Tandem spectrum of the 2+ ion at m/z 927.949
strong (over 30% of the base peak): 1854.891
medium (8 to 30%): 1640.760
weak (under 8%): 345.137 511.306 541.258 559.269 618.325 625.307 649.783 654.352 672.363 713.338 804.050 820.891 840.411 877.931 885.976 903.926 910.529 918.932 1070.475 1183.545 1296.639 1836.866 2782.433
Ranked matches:
- TLSQEILDDTKGDYEK (prob. 90%)
PTMs: none
Elemental formula: C79H127N19O32
Monoisotopic mass: 1853.8895 Da
Explained intensity: 85%
Cleavages seen: 6 of 15
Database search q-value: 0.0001
Neutral mass: 1853.883 Da
Order not fixed by the main ion series: T1-L2, S3-Q4, T10-K16
Annotation:
b5-H2O	541.258
b5	559.269
b6-H2O	654.352
b6	672.363
y12 2+	713.338
y14 2+	820.891
y7	840.411
precursor-H2O 2+	918.932
y9	1070.475
y10	1183.545
y11	1296.639
y14	1640.760
precursor	1854.891

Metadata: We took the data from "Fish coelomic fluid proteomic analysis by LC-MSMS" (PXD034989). The peptides result from digestion with trypsin. Spectrometer: timsTOF Pro.